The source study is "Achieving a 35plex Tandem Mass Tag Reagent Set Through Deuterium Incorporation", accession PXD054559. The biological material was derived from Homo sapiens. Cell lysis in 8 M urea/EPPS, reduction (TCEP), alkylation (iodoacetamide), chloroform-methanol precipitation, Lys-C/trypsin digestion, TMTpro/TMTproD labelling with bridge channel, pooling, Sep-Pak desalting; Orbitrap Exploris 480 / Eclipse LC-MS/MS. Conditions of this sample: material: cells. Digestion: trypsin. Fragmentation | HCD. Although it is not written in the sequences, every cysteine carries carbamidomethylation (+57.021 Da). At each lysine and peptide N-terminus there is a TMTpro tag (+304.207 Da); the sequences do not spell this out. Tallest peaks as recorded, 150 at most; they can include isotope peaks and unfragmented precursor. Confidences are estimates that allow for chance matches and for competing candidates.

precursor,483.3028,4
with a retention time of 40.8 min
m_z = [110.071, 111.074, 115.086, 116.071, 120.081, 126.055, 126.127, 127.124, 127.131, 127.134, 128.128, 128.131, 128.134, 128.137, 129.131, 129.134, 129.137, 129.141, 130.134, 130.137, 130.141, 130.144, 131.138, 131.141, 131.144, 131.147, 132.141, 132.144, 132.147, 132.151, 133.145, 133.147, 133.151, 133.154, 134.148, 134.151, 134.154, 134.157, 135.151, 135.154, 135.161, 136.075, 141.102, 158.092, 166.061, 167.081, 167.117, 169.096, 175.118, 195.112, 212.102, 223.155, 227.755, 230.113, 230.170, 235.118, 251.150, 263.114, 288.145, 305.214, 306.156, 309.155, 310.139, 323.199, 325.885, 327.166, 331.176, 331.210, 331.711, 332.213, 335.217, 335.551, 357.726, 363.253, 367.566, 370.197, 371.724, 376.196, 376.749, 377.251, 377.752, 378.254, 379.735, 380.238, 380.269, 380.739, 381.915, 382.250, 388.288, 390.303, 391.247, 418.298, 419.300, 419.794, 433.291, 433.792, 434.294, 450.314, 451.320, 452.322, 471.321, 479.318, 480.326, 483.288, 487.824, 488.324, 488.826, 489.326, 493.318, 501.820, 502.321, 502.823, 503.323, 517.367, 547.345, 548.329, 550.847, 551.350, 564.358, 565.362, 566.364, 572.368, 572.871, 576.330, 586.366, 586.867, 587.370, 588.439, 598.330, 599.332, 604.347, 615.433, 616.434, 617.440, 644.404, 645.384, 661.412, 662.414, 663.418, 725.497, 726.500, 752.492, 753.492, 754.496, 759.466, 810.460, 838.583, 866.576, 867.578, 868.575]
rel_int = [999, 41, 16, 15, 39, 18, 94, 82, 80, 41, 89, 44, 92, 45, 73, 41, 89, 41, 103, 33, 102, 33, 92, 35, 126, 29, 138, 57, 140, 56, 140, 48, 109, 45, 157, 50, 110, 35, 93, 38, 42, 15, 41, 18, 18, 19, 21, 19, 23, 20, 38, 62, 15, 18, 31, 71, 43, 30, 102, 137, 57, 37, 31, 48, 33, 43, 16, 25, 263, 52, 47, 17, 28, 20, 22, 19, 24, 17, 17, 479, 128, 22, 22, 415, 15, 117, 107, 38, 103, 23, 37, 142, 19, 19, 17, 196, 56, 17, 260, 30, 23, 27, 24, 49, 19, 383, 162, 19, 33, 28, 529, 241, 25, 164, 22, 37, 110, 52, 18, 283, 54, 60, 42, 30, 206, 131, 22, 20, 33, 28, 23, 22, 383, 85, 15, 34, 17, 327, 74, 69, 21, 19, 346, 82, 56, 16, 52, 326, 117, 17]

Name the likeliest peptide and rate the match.
  IVVHLHPAPPNK - 99%

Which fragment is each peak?
110.071 imm H, 111.074 imm H iso1, 126.127 reporter ion, 127.124 reporter ion, 127.131 reporter ion, 127.134 reporter ion, 128.128 reporter ion, 128.131 reporter ion, 128.134 reporter ion, 128.137 reporter ion, 129.131 reporter ion, 129.134 reporter ion, 129.137 reporter ion, 129.141 reporter ion, 130.134 reporter ion, 130.137 reporter ion, 130.141 reporter ion, 130.144 reporter ion, 131.138 reporter ion, 131.141 reporter ion, 131.144 reporter ion, 131.147 reporter ion, 132.141 reporter ion, 132.144 reporter ion, 132.147 reporter ion, 132.151 reporter ion, 133.145 reporter ion, 133.147 reporter ion, 133.151 reporter ion, 133.154 reporter ion, 134.148 reporter ion, 134.151 reporter ion, 134.154 reporter ion, 134.157 reporter ion, 135.151 reporter ion, 135.154 reporter ion, 135.161 reporter ion, 141.102 int PA-28, 167.117 int PP-28, 169.096 int PA, 195.112 int PP, 212.102 int PN, 223.155 int HL-28, 235.118 int HP, 251.150 int HL, 305.214 intact tag, 306.156 int HPA, 309.155 int PPN, 323.199 y(3)-17^2+, 331.711 y(3)^2+, 332.213 y(3)^2+ iso1, 335.217 b(6)^3+, 335.551 b(6)^3+ iso1, 367.566 b(7)^3+, 371.724 y(4)-17^2+, 377.251 b(4)^2+, 377.752 b(4)^2+ iso1, 378.254 b(4)^2+ iso2, 380.238 y(4)^2+, 380.739 y(4)^2+ iso1, 390.303 a(1), 391.247 b(8)^3+, 418.298 b(1), 419.300 b(1) iso1, 433.792 b(5)^2+, 434.294 b(5)^2+ iso1, 451.320 y(1), 452.322 y(1) iso1, 493.318 b(6)-18^2+, 502.321 b(6)^2+, 502.823 b(6)^2+ iso1, 503.323 b(6)^2+ iso2, 517.367 b(2), 550.847 b(7)^2+, 551.350 b(7)^2+ iso1, 565.362 y(2), 566.364 y(2) iso1, 586.366 b(8)^2+, 586.867 b(8)^2+ iso1, 587.370 b(8)^2+ iso2, 588.439 a(3), 616.434 b(3), 617.440 b(3) iso1, 644.404 y(3)-18, 645.384 y(3)-17, 662.414 y(3), 663.418 y(3) iso1, 725.497 a(4), 726.500 a(4) iso1, 753.492 b(4), 754.496 b(4) iso1, 759.466 y(4), 838.583 a(5), 866.576 b(5), 867.578 b(5) iso1, 868.575 b(5) iso2

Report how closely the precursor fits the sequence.
The mass error is +0.6 ppm, as the calculated m/z is 483.3025.

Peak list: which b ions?
b1, b2, b3, b4, b5, b6, b7 and b8.

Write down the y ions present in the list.
y1, y2, y3 and y4.